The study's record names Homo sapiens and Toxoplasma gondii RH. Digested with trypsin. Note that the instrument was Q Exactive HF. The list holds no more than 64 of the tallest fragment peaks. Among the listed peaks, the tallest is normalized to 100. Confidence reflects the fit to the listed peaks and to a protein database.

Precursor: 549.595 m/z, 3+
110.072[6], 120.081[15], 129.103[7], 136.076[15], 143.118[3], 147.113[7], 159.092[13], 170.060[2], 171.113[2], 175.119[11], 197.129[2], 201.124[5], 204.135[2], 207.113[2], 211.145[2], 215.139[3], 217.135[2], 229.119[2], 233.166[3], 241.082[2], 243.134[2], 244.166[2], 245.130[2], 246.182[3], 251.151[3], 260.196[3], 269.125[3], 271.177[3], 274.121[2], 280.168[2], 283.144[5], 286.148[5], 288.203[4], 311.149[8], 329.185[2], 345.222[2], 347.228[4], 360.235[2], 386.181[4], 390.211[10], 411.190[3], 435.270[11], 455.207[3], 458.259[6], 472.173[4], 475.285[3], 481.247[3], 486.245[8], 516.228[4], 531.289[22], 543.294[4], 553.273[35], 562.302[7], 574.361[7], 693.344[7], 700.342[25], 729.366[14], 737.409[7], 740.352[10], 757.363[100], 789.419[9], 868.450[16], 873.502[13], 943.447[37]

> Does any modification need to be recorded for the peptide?
No reportable modification.

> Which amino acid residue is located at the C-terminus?
R (arginine).

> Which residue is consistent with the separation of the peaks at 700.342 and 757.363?
Gap: 57.021 | Match: glycine (G) | Residue mass: 57.021

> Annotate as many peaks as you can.
175.12 is y(1) +R | 390.21 is y(3) +SQ | 553.27 is y(4) +Y | 700.34 is y(5) +F | 757.36 is y(6) +G | 943.45 is y(7) +W | 171.11 is b(2) +LG | 286.15 is y(2)-NH3 | 143.12 is a(2) | 201.12 is internal VT | 120.08 is Imm-F | 136.08 is Imm-Y | 159.09 is Imm-W

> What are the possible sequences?
LGDSVTMWGFYSQR, probability 99%